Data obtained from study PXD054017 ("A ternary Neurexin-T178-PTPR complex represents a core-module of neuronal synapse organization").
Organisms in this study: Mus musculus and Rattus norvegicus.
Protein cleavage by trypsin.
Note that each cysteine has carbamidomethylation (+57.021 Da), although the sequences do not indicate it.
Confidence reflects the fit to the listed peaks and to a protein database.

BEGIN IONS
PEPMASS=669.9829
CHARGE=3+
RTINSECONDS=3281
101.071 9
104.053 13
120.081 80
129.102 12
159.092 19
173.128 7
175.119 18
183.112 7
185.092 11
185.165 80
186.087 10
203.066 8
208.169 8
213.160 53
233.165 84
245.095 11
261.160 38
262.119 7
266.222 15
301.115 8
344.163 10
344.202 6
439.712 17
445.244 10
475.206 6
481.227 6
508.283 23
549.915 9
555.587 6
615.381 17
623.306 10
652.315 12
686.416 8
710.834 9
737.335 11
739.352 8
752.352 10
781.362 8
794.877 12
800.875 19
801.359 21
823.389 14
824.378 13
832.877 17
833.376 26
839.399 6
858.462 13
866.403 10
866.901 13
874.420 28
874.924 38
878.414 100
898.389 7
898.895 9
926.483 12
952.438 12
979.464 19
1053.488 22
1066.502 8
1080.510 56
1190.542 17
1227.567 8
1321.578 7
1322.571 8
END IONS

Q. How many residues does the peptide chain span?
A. It has 17 residues.

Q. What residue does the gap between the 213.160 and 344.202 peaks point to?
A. Subtraction gives 131.042, which matches the residue mass of methionine (M) (131.040).

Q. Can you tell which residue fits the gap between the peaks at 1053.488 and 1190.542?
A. The gap equals 137.054 and corresponds to histidine (H), which has a residue mass of 137.059.

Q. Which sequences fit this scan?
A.
1) VIMPM(ox)VMHTEAEDVSFR (prob. 95%)

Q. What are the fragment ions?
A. 104.053 [imm(M)]; 120.081 [imm(F)]; 175.119 [y1+]; 185.165 [a2+]; 213.160 [b2+]; 344.163 [PM(ox)V internal]; 344.202 [b3+]; 475.206 [MPM(ox)V internal]; 508.283 [y4+]; 555.587 [y14+++]; 623.306 [y5+]; 710.834 [y12++]; 752.352 [y6+]; 800.875 [y14-CH4SO++]; 823.389 [y7+]; 832.877 [y14++]; 833.376 [y14++ isotope]; 898.389 [y15++]; 898.895 [y15++ isotope]; 952.438 [y8+]; 1053.488 [y9+]; 1190.542 [y10+]; 1321.578 [y11+]; 1322.571 [y11+ isotope]